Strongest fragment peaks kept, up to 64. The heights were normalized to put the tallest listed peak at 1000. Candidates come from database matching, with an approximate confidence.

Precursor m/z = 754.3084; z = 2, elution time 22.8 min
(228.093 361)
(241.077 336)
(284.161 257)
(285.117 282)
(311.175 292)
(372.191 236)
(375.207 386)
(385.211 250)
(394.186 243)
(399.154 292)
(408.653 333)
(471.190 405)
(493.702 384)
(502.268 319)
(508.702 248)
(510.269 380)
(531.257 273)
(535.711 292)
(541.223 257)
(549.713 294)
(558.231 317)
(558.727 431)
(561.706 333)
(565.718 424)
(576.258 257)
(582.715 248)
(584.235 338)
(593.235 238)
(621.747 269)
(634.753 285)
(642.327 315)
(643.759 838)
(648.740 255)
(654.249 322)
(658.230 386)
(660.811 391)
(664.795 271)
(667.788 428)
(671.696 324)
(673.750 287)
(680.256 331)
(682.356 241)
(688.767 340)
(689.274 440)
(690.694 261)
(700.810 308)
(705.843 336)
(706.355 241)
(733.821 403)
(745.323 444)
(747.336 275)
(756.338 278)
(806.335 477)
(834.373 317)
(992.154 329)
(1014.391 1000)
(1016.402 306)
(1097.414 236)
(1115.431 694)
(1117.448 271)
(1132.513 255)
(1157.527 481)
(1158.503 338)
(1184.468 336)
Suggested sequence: AC[Carbamidomethyl]SHSEDAGVTC[Carbamidomethyl]TL, 0.60
Neutral mass: 1506.602 Da
Fragment ions: 558.231 b11^2+; 688.767 b13^2+; 689.274 b13^2+ M+1; 1014.391 b10; 1097.414 b11-18; 1115.431 b11

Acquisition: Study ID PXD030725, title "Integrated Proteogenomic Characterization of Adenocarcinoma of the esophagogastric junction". This one is from Homo sapiens. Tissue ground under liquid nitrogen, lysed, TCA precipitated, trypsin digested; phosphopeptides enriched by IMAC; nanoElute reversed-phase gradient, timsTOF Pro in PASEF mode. Recorded for this sample: material: esophagogastric junction tissue. Peptides were produced with trypsin as the protease.